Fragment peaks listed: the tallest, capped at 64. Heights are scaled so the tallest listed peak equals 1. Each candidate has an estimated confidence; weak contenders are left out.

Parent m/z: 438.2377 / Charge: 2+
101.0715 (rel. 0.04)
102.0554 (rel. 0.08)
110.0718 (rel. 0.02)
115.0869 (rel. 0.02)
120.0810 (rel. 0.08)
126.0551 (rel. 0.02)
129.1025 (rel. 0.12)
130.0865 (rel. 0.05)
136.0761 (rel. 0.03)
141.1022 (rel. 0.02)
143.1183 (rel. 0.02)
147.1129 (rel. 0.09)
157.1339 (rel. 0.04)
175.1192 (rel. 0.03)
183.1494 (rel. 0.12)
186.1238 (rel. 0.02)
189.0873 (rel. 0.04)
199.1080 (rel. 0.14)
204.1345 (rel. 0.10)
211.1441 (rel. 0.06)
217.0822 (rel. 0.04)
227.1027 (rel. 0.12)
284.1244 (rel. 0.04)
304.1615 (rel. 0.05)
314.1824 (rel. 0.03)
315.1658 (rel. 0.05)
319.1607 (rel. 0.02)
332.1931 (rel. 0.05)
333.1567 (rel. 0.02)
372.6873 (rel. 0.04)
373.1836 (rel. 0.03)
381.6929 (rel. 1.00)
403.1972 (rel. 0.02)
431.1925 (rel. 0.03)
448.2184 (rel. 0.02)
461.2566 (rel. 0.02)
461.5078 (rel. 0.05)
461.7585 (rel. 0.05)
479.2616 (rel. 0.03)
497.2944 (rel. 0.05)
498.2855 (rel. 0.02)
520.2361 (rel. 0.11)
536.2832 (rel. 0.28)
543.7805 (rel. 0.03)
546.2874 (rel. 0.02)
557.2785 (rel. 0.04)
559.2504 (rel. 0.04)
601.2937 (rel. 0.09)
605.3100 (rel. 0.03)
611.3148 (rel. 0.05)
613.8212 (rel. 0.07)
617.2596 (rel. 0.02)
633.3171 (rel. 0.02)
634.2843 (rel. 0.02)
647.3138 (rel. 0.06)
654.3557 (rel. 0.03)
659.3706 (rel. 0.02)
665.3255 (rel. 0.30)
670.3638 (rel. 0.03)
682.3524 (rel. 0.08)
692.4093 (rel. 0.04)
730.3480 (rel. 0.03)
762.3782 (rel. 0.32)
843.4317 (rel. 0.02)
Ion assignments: y1 (147.1129) | y2 (204.1345) | y3 (332.1931) | y4 (479.2616) | y5 (536.2832) | y6 (665.3255) | y7 (762.3782) | y7^2+ (381.6929) | b2 (211.1441) | y1-H2O (129.1025) | y1-NH3 (130.0865) | y2-H2O (186.1238) | y3-H2O (314.1824) | y3-NH3 (315.1658) | y6-H2O (647.3138) | y7-H2O^2+ (372.6873) | y7-NH3^2+ (373.1836) | a2 (183.1494) | internal PE-CO (199.1080) | internal PE (227.1027) | internal PEG (284.1244) | internal GFQ (333.1567) | internal PEGF (431.1925) | internal PEGFQ (559.2504) | imm(Q) (101.0715) | imm(E) (102.0554) | imm(F) (120.0810)
Match: IPEGFQGK (90%)
Modified residues: none | Calculated mass: 874.4549 Da | Bond coverage: 7 of 7 | Source protein: Dimethylaniline monooxygenase [N-oxide-forming] 4 (FMO4, P31512) | Residues: 178-185

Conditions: The sample analysed here came from Homo sapiens. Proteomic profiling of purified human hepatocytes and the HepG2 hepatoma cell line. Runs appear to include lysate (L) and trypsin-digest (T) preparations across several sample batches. Sample conditions: method: Q Exactive, LC-MS/MS. Cleavage enzyme: trypsin. Ions fragmented via HCD.